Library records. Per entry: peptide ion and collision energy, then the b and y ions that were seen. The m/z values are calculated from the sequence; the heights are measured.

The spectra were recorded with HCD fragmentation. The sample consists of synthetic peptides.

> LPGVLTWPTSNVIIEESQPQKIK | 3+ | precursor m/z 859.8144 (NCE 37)
147.113	150	y1
211.144	180	b2
260.197	90	y2
268.166	280	b3
367.234	470	b4
371.235	40	y6++
388.292	160	y3
480.318	110	b5
516.350	30	y4
543.793	40	y9++
581.366	80	b6
600.335	40	y10++
613.403	999	y5
741.462	40	y6
767.445	320	b7
828.494	230	y7
905.999	120	y16++
957.536	230	y8
965.545	60	b9
999.039	50	y17++
1049.563	20	y18++
1052.578	50	b10
1086.579	400	y9
1166.620	190	b11
1199.663	410	y10
1265.689	120	b12
1312.747	270	y11
1378.773	30	b13
1411.816	30	y12
1810.991	60	y16

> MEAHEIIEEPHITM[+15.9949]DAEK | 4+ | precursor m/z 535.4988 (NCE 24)
147.113	50	y1
261.090	90	b2
299.618	60	b5++
347.193	50	y3
356.160	60	b6++
412.197	10	y7++
412.702	30	b7++
439.536	40	b11+++
469.186	40	b4
476.894	40	y12+++
477.223	70	b8++
480.726	40	y8++
514.589	10	y13+++
529.253	629	y9++
541.745	40	b9++
593.774	70	y10++
598.229	80	b5
603.289	90	y15+++
626.968	460	y16+++
658.295	250	y11++
658.801	190	b11++
669.982	999	y17+++
710.303	70	y6
711.313	170	b6
714.837	280	y12++
715.343	190	b12++
771.379	100	y13++
823.387	60	y7
824.397	80	b7
835.901	60	y14++
896.898	30	b15++
932.416	10	b16++
953.440	30	b8
1057.498	10	y9

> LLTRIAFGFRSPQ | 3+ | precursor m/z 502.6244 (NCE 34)
147.076	20	y1
227.175	60	b2
242.666	30	b4++
244.129	120	y2
331.161	30	y3
419.714	10	y7++
484.324	70	b4
487.262	50	y4
588.356	40	b10++
589.825	30	y10++
597.408	40	b5
634.331	70	y5
640.349	999	y11++
668.445	130	b6
691.352	270	y6
696.891	579	y12++
815.514	10	b7
838.421	100	y7
872.535	20	b8
909.458	40	y8
1022.542	30	y9

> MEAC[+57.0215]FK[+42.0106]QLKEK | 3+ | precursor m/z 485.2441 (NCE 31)
147.113	270	y1
261.090	360	b2
276.155	260	y2
332.127	60	b3
404.250	310	y3
408.253	80	y6++
481.787	220	y7++
517.334	250	y4
561.802	569	y8++
597.321	999	y9++
639.227	20	b5
645.393	320	y5
661.842	500	y10++
815.499	410	y6
962.567	480	y7
1122.598	110	y8

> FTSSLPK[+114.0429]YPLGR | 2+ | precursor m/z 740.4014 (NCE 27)
175.119	20	y1
232.140	20	y2
249.123	40	b2
423.187	20	b4
442.277	110	y4
472.769	370	y7++
529.311	70	y8++
536.271	50	b5
605.341	80	y5
616.343	50	y10++
666.867	30	y11++
847.478	40	y6
875.462	20	b7
944.531	999	y7
1038.526	40	b8
1057.615	80	y8
1144.647	70	y9
1231.679	90	y10
1332.727	10	y11

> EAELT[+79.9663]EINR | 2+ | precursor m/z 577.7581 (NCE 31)
175.119	260	y1
201.087	390	b2
289.162	699	y2
330.130	360	b3
402.246	999	y3
443.214	20	b4
477.718	30	y7++
531.289	699	y4
712.303	120	y5
825.387	90	y6
954.429	70	y7
1025.466	30	y8

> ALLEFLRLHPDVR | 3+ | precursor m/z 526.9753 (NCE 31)
175.119	30	y1
185.128	170	b2
243.637	40	y4++
274.187	170	y2
298.213	30	b3
427.255	10	b4
446.759	30	y7++
486.267	140	y4
503.301	110	y8++
547.329	10	b9++
576.835	240	y9++
623.326	20	y5
641.357	549	y10++
697.899	999	y11++
736.410	10	y6
754.441	70	y12++
956.593	30	b8

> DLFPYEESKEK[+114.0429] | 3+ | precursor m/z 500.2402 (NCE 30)
229.118	400	b2
261.156	20	y1
376.187	50	b3
473.239	30	b4
513.741	40	y7++
518.293	60	y3
562.267	999	y8++
605.325	180	y4
635.801	470	y9++
636.303	310	b5
734.368	260	y5
765.345	10	b6
863.411	380	y6
1026.474	380	y7
1123.527	30	y8

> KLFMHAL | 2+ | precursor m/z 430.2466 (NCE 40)
132.102	304	y1
203.139	217	y2
242.186	72	b2
329.181	145	b5++
340.198	999	y3
389.255	87	b3
471.238	159	y4
520.295	304	b4
618.307	174	y5
657.354	116	b5
728.391	14	b6
731.391	72	y6